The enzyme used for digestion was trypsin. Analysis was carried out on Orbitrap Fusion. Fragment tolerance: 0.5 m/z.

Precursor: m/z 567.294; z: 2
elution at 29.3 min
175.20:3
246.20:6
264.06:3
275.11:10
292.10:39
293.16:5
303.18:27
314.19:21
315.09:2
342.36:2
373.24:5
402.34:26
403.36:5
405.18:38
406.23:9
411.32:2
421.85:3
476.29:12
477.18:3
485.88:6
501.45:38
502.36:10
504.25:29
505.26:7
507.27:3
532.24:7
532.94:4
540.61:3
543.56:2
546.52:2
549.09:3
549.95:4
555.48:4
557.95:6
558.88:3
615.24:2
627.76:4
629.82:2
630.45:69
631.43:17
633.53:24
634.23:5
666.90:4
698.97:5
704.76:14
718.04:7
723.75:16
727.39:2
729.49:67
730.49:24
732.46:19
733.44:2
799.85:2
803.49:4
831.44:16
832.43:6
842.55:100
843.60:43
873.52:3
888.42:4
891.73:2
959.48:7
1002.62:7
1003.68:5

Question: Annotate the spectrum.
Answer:
- y1 +R, 175.20
- y2 +A, 246.20
- y3 +G, 303.18
- y4 +V, 402.34
- y5 +V, 501.45
- y6 +E, 630.45
- y7 +V, 729.49
- y8 +L, 842.55
- y8++, 421.85
- y9 +C[+57.0215], 1002.62
- b2 +MC[+57.0215], 292.10
- b3 +L, 405.18
- b4 +V, 504.25
- b6 +EV, 732.46
- b7 +V, 831.44
- b8 +G, 888.42
- b9 +A, 959.48
- b2-NH3, 275.11
- b5-H2O, 615.24
- a2, 264.06
- a4, 476.29
- a7, 803.49
- y4 isotope, 403.36
- b3 isotope, 406.23
- y5 isotope, 502.36
- b4 isotope, 505.26
- y6 isotope, 631.43
- y7 isotope, 730.49
- b6 isotope, 733.44
- b7 isotope, 832.43
- y8 isotope, 843.60
- y9 isotope, 1003.68

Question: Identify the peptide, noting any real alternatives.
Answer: MC[+57.0215]LVEVVGAR
P(correct): 99%